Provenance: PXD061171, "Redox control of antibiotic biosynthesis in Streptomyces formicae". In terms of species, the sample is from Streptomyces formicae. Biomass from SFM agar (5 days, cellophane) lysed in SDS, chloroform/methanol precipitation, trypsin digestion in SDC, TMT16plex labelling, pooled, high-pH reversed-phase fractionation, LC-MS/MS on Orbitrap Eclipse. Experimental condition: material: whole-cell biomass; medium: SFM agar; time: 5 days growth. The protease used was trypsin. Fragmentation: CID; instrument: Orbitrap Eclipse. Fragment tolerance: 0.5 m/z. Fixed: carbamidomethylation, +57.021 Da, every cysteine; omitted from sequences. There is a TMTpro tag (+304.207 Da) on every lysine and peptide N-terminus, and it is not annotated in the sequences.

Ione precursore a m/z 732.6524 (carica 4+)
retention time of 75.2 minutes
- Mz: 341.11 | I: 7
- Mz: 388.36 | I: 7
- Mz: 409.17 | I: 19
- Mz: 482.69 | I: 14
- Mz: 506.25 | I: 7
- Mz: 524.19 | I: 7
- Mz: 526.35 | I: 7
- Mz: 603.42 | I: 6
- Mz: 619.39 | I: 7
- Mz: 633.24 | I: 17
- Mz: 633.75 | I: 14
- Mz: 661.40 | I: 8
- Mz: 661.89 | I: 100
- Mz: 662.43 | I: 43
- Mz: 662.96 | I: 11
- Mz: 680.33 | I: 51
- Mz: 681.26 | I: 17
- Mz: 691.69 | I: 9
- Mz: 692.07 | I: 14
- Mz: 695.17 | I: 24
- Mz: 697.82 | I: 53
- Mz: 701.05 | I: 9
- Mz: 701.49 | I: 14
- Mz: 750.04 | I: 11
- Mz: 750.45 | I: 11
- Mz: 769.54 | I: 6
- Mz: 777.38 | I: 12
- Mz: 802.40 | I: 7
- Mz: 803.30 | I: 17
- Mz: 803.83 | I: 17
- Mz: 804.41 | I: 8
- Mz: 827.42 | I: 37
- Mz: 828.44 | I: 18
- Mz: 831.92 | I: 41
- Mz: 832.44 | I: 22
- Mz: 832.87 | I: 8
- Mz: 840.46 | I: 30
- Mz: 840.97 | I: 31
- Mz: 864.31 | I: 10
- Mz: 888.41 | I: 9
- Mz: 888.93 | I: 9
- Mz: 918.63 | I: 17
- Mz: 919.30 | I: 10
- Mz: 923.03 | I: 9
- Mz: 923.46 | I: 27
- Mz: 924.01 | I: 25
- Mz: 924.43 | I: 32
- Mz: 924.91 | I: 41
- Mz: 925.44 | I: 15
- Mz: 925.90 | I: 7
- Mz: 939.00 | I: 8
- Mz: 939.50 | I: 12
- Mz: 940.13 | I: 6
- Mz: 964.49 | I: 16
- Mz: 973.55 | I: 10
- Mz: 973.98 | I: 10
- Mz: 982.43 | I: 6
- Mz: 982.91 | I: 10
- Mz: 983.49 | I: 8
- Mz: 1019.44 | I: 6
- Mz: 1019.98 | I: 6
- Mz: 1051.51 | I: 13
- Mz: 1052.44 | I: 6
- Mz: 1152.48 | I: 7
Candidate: SNLTGIKPQDLTSHFGVDAYR
Assignment confidence: 99%
Modifications: only the fixed ones | Molecular formula: C118[13C]14H209N31[15N]4O39 | Calculated mass: 2926.5798 Da | Bonds covered: 14 of 20 | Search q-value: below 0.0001 | Observed mass: 2926.580 Da
What each peak is: 409.17 y3, 524.19 y4, 680.33 y6, 827.42 y7, 964.49 y8, 1051.51 y9, 526.35 y9++, 1152.48 y10, 633.24 y11++, 803.83 y14++, 1019.44 y15++, 619.39 b3, 777.38 b5, 661.89 b7++, 831.92 b10++, 888.93 b11++, 939.50 b12++, 982.91 b13++, 864.31 b19+++, 918.63 b20+++, 973.55 b13-H2O++, 840.46 b18+++ or y20-H2O+++, 681.26 y6 13C, 828.44 y7 13C, 1052.44 y9 13C